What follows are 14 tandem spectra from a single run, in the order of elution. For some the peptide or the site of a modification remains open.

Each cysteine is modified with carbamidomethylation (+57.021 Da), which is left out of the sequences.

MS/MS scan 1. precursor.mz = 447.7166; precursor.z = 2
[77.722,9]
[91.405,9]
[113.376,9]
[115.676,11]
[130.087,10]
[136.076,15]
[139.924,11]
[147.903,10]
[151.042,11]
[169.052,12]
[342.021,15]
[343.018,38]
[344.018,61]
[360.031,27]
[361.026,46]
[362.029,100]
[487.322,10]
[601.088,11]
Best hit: no peptide assigned

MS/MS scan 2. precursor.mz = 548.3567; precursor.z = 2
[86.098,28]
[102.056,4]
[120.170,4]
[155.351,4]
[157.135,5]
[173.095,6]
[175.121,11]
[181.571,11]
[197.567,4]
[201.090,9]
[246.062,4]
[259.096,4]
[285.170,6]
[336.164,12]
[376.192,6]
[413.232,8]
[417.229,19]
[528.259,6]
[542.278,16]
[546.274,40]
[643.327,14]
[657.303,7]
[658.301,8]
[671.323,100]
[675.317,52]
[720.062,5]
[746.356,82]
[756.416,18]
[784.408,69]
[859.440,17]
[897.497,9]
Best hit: no peptide assigned

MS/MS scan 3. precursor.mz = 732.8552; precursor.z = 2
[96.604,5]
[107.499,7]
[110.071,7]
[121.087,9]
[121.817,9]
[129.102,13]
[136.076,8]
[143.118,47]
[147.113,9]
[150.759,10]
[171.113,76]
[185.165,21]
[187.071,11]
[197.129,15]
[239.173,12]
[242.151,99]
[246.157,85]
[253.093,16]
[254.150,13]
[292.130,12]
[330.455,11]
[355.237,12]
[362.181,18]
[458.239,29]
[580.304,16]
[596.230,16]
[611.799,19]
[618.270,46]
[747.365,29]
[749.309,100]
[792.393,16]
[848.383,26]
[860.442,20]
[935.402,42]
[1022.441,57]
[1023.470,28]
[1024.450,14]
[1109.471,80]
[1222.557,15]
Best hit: no peptide assigned

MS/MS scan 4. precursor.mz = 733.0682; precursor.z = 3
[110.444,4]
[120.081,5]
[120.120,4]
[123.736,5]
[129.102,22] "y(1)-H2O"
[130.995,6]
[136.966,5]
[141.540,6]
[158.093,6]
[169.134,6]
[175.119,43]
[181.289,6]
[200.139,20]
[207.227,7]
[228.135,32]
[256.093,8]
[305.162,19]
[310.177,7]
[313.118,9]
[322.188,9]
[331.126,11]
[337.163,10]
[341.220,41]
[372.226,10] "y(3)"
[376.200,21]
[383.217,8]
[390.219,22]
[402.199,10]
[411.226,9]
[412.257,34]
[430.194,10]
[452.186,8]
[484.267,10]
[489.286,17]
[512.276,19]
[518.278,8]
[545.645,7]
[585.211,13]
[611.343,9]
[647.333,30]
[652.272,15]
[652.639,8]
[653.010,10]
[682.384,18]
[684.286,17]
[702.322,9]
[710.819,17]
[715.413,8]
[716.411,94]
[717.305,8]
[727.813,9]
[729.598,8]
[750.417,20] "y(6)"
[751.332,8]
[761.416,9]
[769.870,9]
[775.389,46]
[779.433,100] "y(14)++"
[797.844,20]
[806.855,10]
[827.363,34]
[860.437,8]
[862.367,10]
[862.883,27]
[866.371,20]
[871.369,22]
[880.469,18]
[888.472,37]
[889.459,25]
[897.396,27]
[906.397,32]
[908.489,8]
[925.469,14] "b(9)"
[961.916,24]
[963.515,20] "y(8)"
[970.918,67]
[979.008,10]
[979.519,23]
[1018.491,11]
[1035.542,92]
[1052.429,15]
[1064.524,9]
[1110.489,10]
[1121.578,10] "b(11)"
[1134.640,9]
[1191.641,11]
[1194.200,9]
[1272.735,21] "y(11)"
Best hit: LKPDEGGEVPVLNVSYKPQK (40%); else other (60%)

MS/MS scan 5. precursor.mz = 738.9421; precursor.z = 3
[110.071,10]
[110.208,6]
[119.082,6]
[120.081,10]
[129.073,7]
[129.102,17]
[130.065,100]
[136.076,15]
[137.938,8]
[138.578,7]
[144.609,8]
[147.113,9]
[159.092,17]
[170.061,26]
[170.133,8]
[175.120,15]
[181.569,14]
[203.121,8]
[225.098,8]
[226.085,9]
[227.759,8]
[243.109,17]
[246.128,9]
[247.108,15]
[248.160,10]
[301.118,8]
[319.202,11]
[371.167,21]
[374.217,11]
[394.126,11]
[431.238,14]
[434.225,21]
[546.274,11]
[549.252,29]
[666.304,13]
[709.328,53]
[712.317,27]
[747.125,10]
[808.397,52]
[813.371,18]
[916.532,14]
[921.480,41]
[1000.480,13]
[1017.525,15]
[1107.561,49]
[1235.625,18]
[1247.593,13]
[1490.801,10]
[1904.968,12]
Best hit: unknown
A peptide near this m/z would explain some peaks: NQQWLVYDQQR/2 at m/z 739.36, with 175.120 = y(1), 243.109 = b(2), 371.167 = b(3), 431.238 = y(3), 709.328 = y(5), 808.397 = y(6), 921.480 = y(7), 1107.561 = y(8), 1235.625 = y(9)

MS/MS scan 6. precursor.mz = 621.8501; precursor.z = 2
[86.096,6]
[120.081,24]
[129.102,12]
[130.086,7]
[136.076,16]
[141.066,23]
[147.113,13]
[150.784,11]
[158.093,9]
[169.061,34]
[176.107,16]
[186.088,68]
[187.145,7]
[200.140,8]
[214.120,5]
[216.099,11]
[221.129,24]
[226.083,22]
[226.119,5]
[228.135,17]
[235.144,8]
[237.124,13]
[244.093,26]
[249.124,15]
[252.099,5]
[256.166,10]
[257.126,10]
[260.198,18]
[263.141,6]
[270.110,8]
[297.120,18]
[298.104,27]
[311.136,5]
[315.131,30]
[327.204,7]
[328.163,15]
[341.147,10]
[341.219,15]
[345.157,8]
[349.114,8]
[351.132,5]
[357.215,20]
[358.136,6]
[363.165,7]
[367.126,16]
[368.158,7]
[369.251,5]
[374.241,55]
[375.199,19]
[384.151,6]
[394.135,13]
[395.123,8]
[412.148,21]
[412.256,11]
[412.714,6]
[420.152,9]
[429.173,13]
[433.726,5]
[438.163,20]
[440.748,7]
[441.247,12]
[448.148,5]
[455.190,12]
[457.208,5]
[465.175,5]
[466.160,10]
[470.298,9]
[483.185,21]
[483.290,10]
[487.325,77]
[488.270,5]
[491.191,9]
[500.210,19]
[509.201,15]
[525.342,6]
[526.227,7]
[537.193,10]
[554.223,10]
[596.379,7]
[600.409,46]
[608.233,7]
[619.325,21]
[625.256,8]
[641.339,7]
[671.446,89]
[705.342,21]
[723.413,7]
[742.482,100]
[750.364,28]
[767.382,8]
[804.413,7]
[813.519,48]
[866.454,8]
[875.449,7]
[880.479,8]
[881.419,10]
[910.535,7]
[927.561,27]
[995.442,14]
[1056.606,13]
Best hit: unknown

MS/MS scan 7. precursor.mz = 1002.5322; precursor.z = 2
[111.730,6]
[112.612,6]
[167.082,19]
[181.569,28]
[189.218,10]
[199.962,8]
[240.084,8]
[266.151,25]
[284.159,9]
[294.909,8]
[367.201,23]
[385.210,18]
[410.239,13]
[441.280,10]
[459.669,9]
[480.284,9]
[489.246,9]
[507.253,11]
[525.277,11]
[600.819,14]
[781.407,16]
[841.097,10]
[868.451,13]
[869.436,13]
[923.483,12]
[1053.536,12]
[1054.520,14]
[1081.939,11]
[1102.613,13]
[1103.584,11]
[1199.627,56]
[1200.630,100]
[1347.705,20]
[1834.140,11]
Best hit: no confident match

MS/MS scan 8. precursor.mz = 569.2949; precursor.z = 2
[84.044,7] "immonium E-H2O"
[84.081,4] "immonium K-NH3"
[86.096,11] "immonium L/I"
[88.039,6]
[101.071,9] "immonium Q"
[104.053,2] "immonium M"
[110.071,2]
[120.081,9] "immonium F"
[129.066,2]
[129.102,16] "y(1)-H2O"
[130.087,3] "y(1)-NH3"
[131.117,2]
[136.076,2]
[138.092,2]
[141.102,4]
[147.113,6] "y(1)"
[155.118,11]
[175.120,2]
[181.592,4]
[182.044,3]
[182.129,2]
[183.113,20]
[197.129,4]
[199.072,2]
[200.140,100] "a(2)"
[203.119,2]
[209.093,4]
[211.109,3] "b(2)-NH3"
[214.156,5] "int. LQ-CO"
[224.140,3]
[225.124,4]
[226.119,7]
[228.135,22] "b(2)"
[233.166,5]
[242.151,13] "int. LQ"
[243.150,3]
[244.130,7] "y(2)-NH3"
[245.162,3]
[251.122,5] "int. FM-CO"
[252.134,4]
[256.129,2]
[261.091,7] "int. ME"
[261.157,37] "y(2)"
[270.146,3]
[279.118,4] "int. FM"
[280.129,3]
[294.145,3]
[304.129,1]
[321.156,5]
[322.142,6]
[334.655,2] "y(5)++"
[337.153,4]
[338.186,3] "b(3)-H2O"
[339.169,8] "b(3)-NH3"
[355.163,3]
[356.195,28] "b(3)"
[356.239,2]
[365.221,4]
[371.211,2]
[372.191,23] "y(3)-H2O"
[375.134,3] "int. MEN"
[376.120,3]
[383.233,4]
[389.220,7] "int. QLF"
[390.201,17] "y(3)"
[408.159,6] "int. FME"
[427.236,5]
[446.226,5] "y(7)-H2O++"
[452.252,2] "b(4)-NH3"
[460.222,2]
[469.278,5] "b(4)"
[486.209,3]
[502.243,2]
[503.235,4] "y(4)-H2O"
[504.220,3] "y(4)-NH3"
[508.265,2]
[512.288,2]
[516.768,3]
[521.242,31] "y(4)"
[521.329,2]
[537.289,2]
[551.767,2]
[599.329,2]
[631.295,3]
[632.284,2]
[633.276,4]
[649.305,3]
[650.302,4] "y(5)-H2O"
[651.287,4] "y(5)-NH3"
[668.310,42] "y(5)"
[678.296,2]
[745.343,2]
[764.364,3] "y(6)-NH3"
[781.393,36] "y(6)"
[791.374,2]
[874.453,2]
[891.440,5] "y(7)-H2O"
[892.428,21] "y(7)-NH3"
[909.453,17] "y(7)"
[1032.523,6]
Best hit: NLQLFMENK picked at isotope +1 (90%)
Order not fixed by the main ion series: N1-L2

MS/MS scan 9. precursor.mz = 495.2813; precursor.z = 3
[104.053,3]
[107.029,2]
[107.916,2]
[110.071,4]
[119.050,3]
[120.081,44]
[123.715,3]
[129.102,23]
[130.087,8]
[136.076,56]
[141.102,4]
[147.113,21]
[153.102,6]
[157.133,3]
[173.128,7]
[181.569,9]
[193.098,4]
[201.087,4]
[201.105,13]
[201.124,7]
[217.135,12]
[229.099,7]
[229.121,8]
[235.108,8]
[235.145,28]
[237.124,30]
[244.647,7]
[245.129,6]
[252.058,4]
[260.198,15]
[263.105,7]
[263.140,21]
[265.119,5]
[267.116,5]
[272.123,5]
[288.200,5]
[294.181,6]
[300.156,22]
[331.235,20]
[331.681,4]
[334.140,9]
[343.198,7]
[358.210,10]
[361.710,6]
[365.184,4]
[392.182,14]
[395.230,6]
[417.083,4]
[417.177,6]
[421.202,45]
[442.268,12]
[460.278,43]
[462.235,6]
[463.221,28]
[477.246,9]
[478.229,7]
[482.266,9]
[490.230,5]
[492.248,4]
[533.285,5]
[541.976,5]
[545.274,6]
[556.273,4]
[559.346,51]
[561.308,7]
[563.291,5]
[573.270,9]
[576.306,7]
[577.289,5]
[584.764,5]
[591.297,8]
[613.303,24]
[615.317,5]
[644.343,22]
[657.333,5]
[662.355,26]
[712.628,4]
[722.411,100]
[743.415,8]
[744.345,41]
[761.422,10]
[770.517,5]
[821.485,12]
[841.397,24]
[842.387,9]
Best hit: unidentified
A peptide near this m/z would explain some peaks: VKDFATVYVEAIK/3 at m/z 494.94, with 147.113 = y(1), 260.198 = y(2), 331.235 = y(3), 343.198 = b(3), 460.278 = y(4), 559.346 = y(5), 662.355 = b(6), 722.411 = y(6), 761.422 = b(7)

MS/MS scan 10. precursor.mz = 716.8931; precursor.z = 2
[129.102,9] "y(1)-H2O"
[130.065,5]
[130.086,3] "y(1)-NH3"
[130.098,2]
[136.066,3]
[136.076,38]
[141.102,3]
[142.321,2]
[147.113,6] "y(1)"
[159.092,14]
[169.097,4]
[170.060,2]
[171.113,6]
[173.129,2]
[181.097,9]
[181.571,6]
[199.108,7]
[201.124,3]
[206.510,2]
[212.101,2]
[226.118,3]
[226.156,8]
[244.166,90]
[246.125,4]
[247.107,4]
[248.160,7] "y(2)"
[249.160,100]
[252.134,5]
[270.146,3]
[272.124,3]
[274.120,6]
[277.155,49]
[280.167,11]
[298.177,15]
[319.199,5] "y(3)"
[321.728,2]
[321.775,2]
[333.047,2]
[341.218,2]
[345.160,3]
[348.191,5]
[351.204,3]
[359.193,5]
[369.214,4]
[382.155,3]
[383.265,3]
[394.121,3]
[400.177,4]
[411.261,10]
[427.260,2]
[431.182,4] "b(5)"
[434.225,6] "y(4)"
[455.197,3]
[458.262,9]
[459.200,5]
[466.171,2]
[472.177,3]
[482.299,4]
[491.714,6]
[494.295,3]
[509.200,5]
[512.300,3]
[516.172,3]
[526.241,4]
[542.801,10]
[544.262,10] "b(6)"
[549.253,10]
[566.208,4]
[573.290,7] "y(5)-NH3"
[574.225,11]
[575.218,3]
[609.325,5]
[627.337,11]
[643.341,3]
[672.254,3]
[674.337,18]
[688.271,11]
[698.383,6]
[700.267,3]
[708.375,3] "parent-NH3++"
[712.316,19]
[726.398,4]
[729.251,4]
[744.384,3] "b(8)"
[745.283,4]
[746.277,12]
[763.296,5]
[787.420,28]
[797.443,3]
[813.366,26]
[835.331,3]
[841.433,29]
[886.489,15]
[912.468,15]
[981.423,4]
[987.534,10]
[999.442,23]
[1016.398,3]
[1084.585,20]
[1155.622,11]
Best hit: ANSTGILSVRDATK (45%); else other (55%)

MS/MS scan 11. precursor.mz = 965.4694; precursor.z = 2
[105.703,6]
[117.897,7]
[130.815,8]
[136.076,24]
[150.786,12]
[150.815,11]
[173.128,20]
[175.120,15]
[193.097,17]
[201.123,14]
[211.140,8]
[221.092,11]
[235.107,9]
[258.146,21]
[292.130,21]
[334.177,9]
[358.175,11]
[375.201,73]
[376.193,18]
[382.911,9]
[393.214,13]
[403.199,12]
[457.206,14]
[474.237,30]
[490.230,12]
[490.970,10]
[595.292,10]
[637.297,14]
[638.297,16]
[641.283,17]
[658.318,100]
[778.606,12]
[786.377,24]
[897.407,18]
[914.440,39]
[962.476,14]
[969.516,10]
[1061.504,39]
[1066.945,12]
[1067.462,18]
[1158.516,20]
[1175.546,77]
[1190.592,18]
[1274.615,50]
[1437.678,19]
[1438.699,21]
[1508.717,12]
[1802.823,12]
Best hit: no reliable match
A peptide near this m/z would explain some peaks: SLGYAYVNFQQPADAER/2 at m/z 964.96, with 175.120 = y(1), 201.123 = b(2), 258.146 = b(3), 375.201 = y(3), 658.318 = y(6), 786.377 = y(7), 1061.504 = y(9), 1175.546 = y(10), 1274.615 = y(11), 1437.678 = y(12), 1508.717 = y(13)

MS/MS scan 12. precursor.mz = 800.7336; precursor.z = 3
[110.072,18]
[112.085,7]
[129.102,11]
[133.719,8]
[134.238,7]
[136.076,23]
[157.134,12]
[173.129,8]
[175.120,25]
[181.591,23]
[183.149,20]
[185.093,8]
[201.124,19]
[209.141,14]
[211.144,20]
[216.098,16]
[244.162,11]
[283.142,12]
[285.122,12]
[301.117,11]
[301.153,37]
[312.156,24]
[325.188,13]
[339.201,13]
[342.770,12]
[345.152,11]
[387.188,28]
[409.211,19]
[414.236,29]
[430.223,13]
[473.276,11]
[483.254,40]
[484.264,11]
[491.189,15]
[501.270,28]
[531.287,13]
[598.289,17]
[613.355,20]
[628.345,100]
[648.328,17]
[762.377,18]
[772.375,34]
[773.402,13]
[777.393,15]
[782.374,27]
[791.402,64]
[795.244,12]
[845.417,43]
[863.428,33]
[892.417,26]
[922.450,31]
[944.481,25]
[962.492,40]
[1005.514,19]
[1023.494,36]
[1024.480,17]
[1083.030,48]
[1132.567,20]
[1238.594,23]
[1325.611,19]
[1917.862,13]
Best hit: no reliable match

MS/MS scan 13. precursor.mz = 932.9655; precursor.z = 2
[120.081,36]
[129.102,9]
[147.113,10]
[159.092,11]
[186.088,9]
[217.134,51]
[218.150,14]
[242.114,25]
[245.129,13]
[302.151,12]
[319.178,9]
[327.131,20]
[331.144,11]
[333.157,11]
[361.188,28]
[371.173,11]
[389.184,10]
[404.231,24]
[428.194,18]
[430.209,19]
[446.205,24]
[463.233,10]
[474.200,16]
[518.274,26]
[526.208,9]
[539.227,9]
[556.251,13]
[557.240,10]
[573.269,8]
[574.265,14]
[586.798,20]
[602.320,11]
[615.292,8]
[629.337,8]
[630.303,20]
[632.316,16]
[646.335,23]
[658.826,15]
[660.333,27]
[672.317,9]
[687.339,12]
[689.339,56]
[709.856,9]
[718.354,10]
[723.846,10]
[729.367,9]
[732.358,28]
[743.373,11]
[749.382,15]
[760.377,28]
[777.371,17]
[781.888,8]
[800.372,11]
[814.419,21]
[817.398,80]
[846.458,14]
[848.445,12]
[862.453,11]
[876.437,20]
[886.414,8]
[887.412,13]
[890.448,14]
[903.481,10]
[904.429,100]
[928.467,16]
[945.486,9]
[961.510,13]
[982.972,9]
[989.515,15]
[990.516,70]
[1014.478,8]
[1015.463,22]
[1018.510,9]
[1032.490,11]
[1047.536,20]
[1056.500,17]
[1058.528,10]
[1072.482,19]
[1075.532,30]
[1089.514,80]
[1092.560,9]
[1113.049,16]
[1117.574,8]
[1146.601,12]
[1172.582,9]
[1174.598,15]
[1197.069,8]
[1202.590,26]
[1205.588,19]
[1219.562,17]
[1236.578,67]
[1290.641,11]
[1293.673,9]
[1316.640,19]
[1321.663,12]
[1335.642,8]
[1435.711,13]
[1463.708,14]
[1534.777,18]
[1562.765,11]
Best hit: unidentified
A peptide near this m/z would explain some peaks: SGPFGQIFRPDNFVFGQSGAGNNWAK/3 at m/z 933.45, with 147.113 = y(1), 218.150 = y(2), 242.114 = b(3), 389.184 = b(4), 404.231 = y(3), 446.205 = b(5), 518.274 = y(4), 574.265 = b(6), 632.316 = y(5), 689.339 = y(6), 760.377 = y(7), 817.398 = y(8), 904.429 = y(9), 990.516 = b(9), 1032.490 = y(10), 1089.514 = y(11), 1202.590 = b(11), 1236.578 = y(12), 1316.640 = b(12), 1335.642 = y(13), 1463.708 = b(13), 1562.765 = b(14)

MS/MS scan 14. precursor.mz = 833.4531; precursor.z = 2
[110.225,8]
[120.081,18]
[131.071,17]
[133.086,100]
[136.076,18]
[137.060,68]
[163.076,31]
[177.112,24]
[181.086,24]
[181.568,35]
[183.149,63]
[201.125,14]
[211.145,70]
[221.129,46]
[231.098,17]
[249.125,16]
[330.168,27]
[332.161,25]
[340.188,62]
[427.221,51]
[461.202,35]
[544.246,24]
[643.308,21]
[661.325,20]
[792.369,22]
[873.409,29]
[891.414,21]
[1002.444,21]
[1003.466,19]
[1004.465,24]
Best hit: none found

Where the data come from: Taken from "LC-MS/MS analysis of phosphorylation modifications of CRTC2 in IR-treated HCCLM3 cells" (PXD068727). Species of origin: Homo sapiens. The study sought interaction partners and phosphorylation sites of CRTC2 after DNA damage. Sample details: strain: HCCLM3; material: cells; treatment: ionizing irradiation; extract: CRTC2 pull-down, tryptic digest. Peptides were produced with trypsin as the protease. Fragmentation: HCD; instrument: Orbitrap Eclipse.